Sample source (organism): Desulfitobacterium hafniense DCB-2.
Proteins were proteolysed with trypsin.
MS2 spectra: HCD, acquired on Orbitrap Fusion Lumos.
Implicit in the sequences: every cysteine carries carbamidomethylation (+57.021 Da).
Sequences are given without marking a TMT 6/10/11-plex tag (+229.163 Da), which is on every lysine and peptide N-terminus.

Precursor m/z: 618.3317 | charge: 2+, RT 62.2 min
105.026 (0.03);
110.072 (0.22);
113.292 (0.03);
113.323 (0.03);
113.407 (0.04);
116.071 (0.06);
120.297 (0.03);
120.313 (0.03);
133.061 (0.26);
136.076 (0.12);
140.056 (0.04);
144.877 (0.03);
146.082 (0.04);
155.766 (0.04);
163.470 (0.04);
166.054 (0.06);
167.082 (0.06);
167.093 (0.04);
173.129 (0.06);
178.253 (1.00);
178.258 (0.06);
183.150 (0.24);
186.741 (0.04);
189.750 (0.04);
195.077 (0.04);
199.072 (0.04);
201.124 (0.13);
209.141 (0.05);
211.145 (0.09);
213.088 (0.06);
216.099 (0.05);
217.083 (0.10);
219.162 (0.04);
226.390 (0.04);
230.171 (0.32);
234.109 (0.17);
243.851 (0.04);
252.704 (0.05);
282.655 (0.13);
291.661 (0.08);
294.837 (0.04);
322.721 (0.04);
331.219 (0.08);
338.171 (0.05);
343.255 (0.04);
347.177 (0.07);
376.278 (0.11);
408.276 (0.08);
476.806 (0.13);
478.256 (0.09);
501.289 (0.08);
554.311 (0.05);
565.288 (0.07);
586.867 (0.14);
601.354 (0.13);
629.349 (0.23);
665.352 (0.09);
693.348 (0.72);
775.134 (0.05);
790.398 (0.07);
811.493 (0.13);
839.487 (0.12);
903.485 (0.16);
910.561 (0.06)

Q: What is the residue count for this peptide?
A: The peptide is 9 residues long.

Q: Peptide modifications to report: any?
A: Yes, report oxidation on M2.

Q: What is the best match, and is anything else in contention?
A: TM(ox)SQPIVTN, 99%

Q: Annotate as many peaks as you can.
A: {"133.061": "y1", "216.099": "y2-18", "217.083": "y2-17", "230.171": "whole tag", "234.109": "y2", "331.219": "b1", "478.256": "b2", "501.289": "b3-64", "565.288": "b3", "629.349": "b4-64", "665.352": "a4", "693.348": "b4", "790.398": "b5", "839.487": "b6-64", "903.485": "b6"}

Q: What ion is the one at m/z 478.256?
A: The peak at m/z 478.256 belongs to b2, i.e. the first 2 residues (TM), charge 1+.

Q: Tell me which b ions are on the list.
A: b1, b2, b3, b4, b5 and b6.

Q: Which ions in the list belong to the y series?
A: y1 and y2.